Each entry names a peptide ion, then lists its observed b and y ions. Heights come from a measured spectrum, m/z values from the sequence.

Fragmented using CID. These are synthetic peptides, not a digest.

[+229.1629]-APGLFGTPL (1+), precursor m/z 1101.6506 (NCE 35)
387.224 <0.020> = y4
455.282 <0.030> = b3
568.366 <0.130> = b4
715.434 <0.190> = b5
772.456 <0.160> = b6
801.451 <0.510> = y8
873.503 <1.000> = b7
970.556 <0.030> = b8

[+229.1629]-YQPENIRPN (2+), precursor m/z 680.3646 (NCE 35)
230.114 <0.330> = y2
386.215 <0.250> = y3
393.234 <0.450> = b1
499.299 <0.120> = y4
521.292 <0.920> = b2
565.811 <0.040> = b7++
613.342 <0.530> = y5
614.338 <0.180> = b8++
618.345 <0.030> = b3
742.384 <0.050> = y6
747.387 <0.410> = b4
839.437 <1.000> = y7
861.430 <0.430> = b5
967.496 <0.340> = y8
974.514 <0.700> = b6
1130.616 <0.190> = b7

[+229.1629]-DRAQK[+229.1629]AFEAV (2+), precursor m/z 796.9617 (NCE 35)
345.197 <0.060> = b1
501.298 <0.030> = b2
529.330 <0.070> = b5++
564.848 <0.120> = b6++
624.867 <0.440> = y9++
638.382 <0.240> = b7++
700.394 <0.030> = b4
702.904 <1.000> = b8++
738.422 <0.530> = b9++
893.529 <0.040> = y6
1021.588 <0.020> = y7
1057.652 <0.010> = b5
1092.625 <0.070> = y8
1128.689 <0.020> = b6
1248.726 <0.060> = y9
1275.757 <0.010> = b7

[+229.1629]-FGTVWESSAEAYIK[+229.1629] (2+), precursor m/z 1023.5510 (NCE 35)
376.276 <0.530> = y1
377.239 <0.230> = b1
434.260 <0.190> = b2
489.360 <0.370> = y2
505.790 <0.010> = y7++
535.308 <0.560> = b3
634.376 <0.780> = b4
652.423 <0.390> = y3
723.460 <0.670> = y4
806.925 <0.010> = y12++
820.456 <0.460> = b5
835.435 <0.030> = y13++
852.503 <0.290> = y5
923.540 <0.330> = y6
949.498 <1.000> = b6
1010.572 <0.210> = y7
1036.530 <0.180> = b7
1097.604 <0.990> = y8
1123.562 <0.230> = b8
1194.599 <0.250> = b9
1226.647 <0.540> = y9
1323.642 <0.500> = b10
1394.679 <0.360> = b11
1412.726 <0.940> = y10
1511.794 <0.220> = y11
1557.742 <0.350> = b12
1612.842 <0.070> = y12
1669.864 <0.260> = y13
1670.826 <0.450> = b13

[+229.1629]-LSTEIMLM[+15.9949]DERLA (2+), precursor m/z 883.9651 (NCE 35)
343.254 <0.137> = b1
359.240 <0.147> = y3
430.286 <0.084> = b2
488.283 <1.000> = y4
531.334 <0.074> = b3
603.310 <0.063> = y5
618.802 <0.021> = y10++
660.377 <0.274> = b4
669.326 <0.021> = y11++
712.842 <0.021> = y12++
750.345 <0.200> = y6
773.461 <0.274> = b5
782.899 <0.947> = b11++
839.441 <0.232> = b12++
863.429 <0.095> = y7
904.501 <0.189> = b6
994.470 <0.074> = y8
1017.585 <0.221> = b7
1107.554 <0.084> = y9
1164.621 <0.074> = b8
1236.596 <0.032> = y10
1279.648 <0.495> = b9
1337.644 <0.042> = y11
1408.690 <0.053> = b10
1424.676 <0.126> = y12

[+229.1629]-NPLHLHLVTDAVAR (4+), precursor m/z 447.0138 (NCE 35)
173.116 <0.020> = y3++
175.119 <0.020> = y1
208.634 <0.020> = y4++
246.156 <0.190> = y2
266.148 <0.010> = y5++
316.672 <0.150> = y6++
344.213 <0.110> = b1
345.224 <0.240> = y3
346.208 <0.100> = b4++
352.217 <0.200> = b7+++
366.206 <0.030> = y7++
385.240 <0.600> = b8+++
402.750 <0.010> = b5++
411.235 <0.030> = y11+++
416.262 <0.250> = y4
418.922 <0.280> = b9+++
422.748 <0.020> = y8++
457.264 <0.370> = b10+++
471.280 <0.400> = b6++
480.944 <0.150> = b11+++
513.966 <0.070> = b12+++
527.822 <1.000> = b7++
531.289 <0.250> = y5
547.819 <0.030> = y10++
554.350 <0.040> = b3
577.356 <0.580> = b8++
616.349 <0.130> = y11++
627.880 <0.050> = b9++
632.336 <0.630> = y6
685.393 <0.220> = b10++
720.912 <0.180> = b11++
731.405 <0.020> = y7
804.493 <0.020> = b5

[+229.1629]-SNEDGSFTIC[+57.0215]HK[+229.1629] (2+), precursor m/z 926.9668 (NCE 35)
317.202 <0.020> = b1
376.276 <0.180> = y1
431.245 <0.050> = b2
513.335 <0.150> = y2
560.288 <0.130> = b3
561.302 <0.060> = y7++
589.813 <0.010> = y8++
673.365 <0.300> = y3
675.315 <1.000> = b4
732.336 <0.030> = b5
739.333 <0.030> = b11++
786.449 <0.090> = y4
819.368 <0.060> = b6
887.497 <0.130> = y5
966.437 <0.080> = b7
1034.565 <0.090> = y6
1067.484 <0.060> = b8
1121.598 <0.030> = y7
1178.619 <0.950> = y8
1180.568 <0.160> = b9
1293.646 <0.120> = y9
1340.599 <0.080> = b10
1422.688 <0.030> = y10
1477.658 <0.140> = b11
1536.731 <0.030> = y11

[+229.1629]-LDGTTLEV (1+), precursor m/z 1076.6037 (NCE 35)
343.254 <0.030> = b1
458.281 <0.340> = b2
515.303 <0.040> = b3
616.350 <0.120> = b4
619.330 <0.010> = y6
717.398 <0.290> = b5
830.482 <0.440> = b6
959.525 <1.000> = b7

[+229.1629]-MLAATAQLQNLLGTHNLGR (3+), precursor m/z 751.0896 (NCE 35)
230.137 <0.056> = y4++
232.140 <0.056> = y2
298.667 <0.056> = y5++
345.224 <0.111> = y3
361.211 <0.056> = b1
377.701 <0.083> = y7++
434.243 <0.167> = y8++
459.267 <0.472> = y4
474.295 <0.111> = b2
490.785 <0.083> = y9++
545.332 <0.194> = b3
547.807 <0.083> = y10++
596.326 <0.389> = y5
611.836 <0.083> = y11++
616.369 <0.389> = b4
668.378 <0.222> = y12++
697.374 <0.361> = y6
717.417 <0.500> = b5
732.408 <0.278> = y13++
754.395 <0.056> = y7
767.926 <0.028> = y14++
788.454 <0.333> = b6
818.450 <0.056> = y15++
867.480 <1.000> = y8
889.487 <0.083> = y17++
897.001 <0.056> = b15++
916.512 <0.861> = b7
946.029 <0.111> = y18++
954.022 <0.305> = b16++
980.564 <0.250> = y9
1010.564 <0.305> = b17++
1029.596 <0.417> = b8
1039.075 <0.250> = b18++
1094.607 <0.389> = y10
1157.655 <0.139> = b9
1222.665 <0.167> = y11
1271.698 <0.056> = b10
1335.749 <0.028> = y12
1384.782 <0.056> = b11
1497.866 <0.028> = b12

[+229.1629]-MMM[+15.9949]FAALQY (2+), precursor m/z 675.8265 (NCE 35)
310.140 <0.172> = y2
423.224 <0.094> = y3
492.251 <0.016> = b2
494.261 <0.062> = y4
565.298 <0.016> = y5
639.287 <0.047> = b3
712.366 <0.016> = y6
786.355 <0.062> = b4
857.392 <0.203> = b5
928.429 <1.000> = b6
1041.513 <0.531> = b7
1169.572 <0.031> = b8

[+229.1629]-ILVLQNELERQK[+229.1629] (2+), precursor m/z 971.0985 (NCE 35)
343.254 <0.530> = b1
376.276 <0.260> = y1
456.338 <0.930> = b2
504.334 <0.210> = y2
555.407 <1.000> = b3
573.327 <0.030> = y7++
637.357 <0.040> = y8++
660.435 <0.910> = y3
668.491 <0.530> = b4
693.899 <0.110> = y9++
719.435 <0.190> = b10++
743.433 <0.130> = y10++
783.464 <0.180> = b11++
789.478 <0.230> = y4
796.549 <0.410> = b5
799.975 <0.250> = y11++
902.562 <0.540> = y5
910.592 <0.220> = b6
1031.605 <0.210> = y6
1039.635 <0.370> = b7
1145.648 <0.550> = y7
1152.719 <0.180> = b8
1273.706 <0.520> = y8
1281.762 <0.570> = b9
1386.790 <0.900> = y9
1437.863 <0.200> = b10
1485.859 <0.450> = y10
1565.921 <0.170> = b11
1598.943 <0.600> = y11

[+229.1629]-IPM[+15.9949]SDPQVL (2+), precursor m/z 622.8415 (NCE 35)
231.170 <0.118> = y2
343.254 <0.706> = b1
456.282 <0.529> = y4
571.309 <0.059> = y5
587.342 <0.118> = b3
789.401 <1.000> = b5
886.454 <0.059> = b6
902.429 <0.882> = y8
1014.513 <0.471> = b7